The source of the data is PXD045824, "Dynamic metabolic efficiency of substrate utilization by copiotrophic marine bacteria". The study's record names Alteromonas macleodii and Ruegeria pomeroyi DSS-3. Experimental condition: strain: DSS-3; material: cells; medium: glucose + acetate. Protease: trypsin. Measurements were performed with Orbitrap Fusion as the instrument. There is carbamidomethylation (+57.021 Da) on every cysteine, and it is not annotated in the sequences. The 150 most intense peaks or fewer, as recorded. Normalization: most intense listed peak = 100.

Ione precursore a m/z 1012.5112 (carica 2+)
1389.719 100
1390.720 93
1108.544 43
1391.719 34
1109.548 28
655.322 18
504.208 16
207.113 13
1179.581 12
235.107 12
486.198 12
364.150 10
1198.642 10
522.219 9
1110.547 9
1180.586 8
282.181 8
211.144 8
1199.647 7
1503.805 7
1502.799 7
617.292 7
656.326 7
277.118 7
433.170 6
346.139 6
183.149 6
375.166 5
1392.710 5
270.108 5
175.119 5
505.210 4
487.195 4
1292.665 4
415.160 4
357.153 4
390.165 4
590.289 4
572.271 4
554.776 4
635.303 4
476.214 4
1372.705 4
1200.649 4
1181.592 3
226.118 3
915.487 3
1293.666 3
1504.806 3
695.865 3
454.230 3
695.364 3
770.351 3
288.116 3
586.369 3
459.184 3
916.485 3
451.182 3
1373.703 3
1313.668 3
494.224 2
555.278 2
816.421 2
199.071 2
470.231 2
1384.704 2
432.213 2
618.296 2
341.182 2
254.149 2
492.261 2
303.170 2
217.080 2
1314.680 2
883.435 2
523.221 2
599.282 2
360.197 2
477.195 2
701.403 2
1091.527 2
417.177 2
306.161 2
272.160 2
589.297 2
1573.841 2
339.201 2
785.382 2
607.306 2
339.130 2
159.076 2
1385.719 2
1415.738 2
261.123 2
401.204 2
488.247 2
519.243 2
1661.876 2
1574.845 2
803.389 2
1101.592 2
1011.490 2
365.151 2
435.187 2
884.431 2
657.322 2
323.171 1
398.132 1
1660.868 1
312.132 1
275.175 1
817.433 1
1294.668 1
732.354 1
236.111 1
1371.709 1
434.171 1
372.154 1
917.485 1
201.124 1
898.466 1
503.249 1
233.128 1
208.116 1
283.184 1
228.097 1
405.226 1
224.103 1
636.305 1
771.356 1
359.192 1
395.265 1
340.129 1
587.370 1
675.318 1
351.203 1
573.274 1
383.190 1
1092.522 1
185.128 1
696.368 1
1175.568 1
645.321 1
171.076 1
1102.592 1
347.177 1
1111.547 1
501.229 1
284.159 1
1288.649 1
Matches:
#1 SFESALPLAPQLDYSVMR (near certain, 99%)
Calculated mass: 2023.0085 Da; Precursor error: -0.3 ppm; Backbone bonds with an ion: 15 of 17; Species: Ruegeria pomeroyi; Precursor neutral mass: 2023.008 Da
Assigned peaks: 159.08 (int SA); 175.12 (y1); 183.15 (int LP-CO); 185.13 (int AL); 199.07 (int ES-H2O); 207.11 (a2); 208.12 (a2 isotope); 211.14 (int LP); 217.08 (int ES); 226.12 (int PQ); 235.11 (b2); 236.11 (b2 isotope); 254.15 (int SAL-H2O); 272.16 (int SAL); 277.12 (int FE); 282.18 (int ALP); 283.18 (int ALP isotope); 306.16 (y2); 339.20 (int PQL); 346.14 (b3-H2O); 364.15 (b3); 365.15 (b3 isotope); 395.27 (int ALPL); 401.20 (int ESAL); 405.23 (y3); 433.17 (b4-H2O); 434.17 (b4-H2O isotope); 435.19 (int FESA); 451.18 (b4); 454.23 (int PQLD); 492.26 (y4); 494.22 (a5); 504.21 (b5-H2O); 505.21 (b5-H2O isotope); 522.22 (b5); 523.22 (b5 isotope); 554.78 (y9^2); 555.28 (y9^2 isotope); 590.29 (y10^2); 607.31 (a6); 617.29 (b6-H2O); 618.30 (b6-H2O isotope); 635.30 (b6); 636.31 (b6 isotope); 655.32 (y5); 656.33 (y5 isotope); 695.36 (y12^2); 695.87 (y12^2 isotope); 696.37 (y12^2 2nd isotope); 732.35 (b7); 770.35 (y6); 771.36 (y6 isotope); 883.44 (y7); 884.43 (y7 isotope); 898.47 (b9-H2O); 1091.53 (y9-NH3); 1092.52 (y9-NH3 isotope); 1108.54 (y9); 1109.55 (y9 isotope); 1110.55 (y9 2nd isotope); 1111.55 (y9 3rd isotope); 1179.58 (y10); 1180.59 (y10 isotope); 1181.59 (y10 2nd isotope); 1292.67 (y11); 1293.67 (y11 isotope); 1294.67 (y11 2nd isotope); 1371.71 (y12-H2O); 1389.72 (y12); 1390.72 (y12 isotope); 1391.72 (y12 2nd isotope); 1502.80 (y13); 1503.81 (y13 isotope); 1504.81 (y13 2nd isotope); 1573.84 (y14); 1574.85 (y14 isotope); 1660.87 (y15); 1661.88 (y15 isotope)
Likely interfering peptide: KIAENDFGSLGDTSTLADPSVVDDLIANR [z=3] - 360.20 (y3); 586.37 (y5); 816.42 (y7); 915.49 (y8); 1101.59 (y10); 1198.64 (y11); 1313.67 (y12); 1384.70 (y13)